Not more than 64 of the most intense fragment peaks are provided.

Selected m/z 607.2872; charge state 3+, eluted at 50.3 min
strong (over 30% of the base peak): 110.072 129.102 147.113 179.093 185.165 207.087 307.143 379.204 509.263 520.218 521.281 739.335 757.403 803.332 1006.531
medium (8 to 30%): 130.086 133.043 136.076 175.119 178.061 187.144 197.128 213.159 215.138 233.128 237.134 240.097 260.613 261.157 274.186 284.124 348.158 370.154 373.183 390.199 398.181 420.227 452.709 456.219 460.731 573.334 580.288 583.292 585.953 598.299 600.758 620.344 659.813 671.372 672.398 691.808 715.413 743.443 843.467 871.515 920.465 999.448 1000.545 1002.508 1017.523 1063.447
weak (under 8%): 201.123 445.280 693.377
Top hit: RSEM[Oxidation]PADPYHVTIC[Carbamidomethyl]K
Confidence: 99%
Competing matches: none close
PTMs: oxidation on M4 and carbamidomethylation on C14; Mass error: +0.3 ppm; Share of listed intensity explained: 64%; Cleavages seen: 9 of 14; From protein: Protein FAM209B (FAM209B, Q5JX69); Position in protein: 149-163; Taxon: Homo sapiens
What each peak is:
739.335 → b(7)-CH4SO
110.072 → H immonium
803.332 → b(7)
509.263 → y(8)²⁺
520.218 → b(4)
307.143 → y(2)
129.102 → y(1)-H2O
379.204 → y(6)²⁺
757.403 → y(6)
147.113 → y(1)
620.344 → y(5)
130.086 → y(1)-NH3
585.953 → precursor-CH4SO³⁺
136.076 → Y immonium
284.124 → int. PAD
1063.447 → b(9)
133.043 → C(cam) immonium
691.808 → b(12)-H2O²⁺
373.183 → b(3)
999.448 → b(9)-CH4SO
1017.523 → y(8)
398.181 → int. PYH
260.613 → b(4)²⁺
215.138 → int. TI
187.144 → int. TI-CO
600.758 → b(10)²⁺
598.299 → int. PYHVT
197.128 → int. TI-H2O
920.465 → y(7)
420.227 → y(3)
456.219 → b(4)-CH4SO
237.134 → int. HV
460.731 → y(7)²⁺
201.123 → int. VT

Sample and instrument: The sample originates from Homo sapiens. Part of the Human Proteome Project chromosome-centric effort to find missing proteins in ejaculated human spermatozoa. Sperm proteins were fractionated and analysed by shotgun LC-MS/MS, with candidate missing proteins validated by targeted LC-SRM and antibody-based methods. The proteins underwent trypsin digestion. Precursor fragmentation: HCD.